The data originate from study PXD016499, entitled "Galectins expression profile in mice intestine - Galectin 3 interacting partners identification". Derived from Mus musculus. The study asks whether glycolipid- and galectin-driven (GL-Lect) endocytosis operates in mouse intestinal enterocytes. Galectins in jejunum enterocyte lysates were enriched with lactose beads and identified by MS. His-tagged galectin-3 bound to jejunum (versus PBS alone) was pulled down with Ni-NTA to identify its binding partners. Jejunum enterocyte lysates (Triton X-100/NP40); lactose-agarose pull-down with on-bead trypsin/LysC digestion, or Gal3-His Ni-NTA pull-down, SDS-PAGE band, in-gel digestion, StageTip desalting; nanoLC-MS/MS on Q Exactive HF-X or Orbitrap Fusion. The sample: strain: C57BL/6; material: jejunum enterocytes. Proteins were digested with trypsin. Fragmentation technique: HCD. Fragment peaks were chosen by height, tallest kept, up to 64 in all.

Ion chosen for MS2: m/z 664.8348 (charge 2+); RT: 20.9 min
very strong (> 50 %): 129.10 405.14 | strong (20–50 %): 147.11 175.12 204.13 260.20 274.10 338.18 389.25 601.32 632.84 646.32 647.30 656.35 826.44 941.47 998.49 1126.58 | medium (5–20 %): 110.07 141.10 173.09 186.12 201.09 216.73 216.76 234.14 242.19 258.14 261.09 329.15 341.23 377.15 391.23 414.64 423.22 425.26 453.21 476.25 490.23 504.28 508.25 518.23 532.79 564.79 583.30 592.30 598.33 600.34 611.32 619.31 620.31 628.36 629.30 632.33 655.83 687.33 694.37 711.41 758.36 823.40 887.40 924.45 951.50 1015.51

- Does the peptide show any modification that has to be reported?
  Yes. Present: oxidation on M6.

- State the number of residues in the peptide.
  Its length is 11 residues.

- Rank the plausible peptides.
  1. AEIKEM[Oxidation]GEIHR | 99%

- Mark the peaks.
  175.12 (y1), 425.26 (y3), 611.32 (y5), 758.36 (y6), 887.40 (y7), 1015.51 (y8), 508.25 (y8(2+)), 564.79 (y9(2+)), 201.09 (b2), 823.40 (y7-CH4SO), 951.50 (y8-CH4SO), 998.49 (y8-NH3), 476.25 (y8-CH4SO(2+)), 532.79 (y9-CH4SO(2+)), 620.31 (y10-H2O(2+)), 173.09 (a2), 632.84 (precursor-CH4SO(2+)), 655.83 (precursor-H2O(2+)), 110.07 (Imm-H)
Probable second peptide in the scan: RLAQELDDGKGK (2+), giving 147.11 (y1), 204.13 (y2), 389.25 (y4), 504.28 (y5), 598.33 (b5), 711.41 (b6), 826.44 (b7), 941.47 (b8), 1126.58 (b10)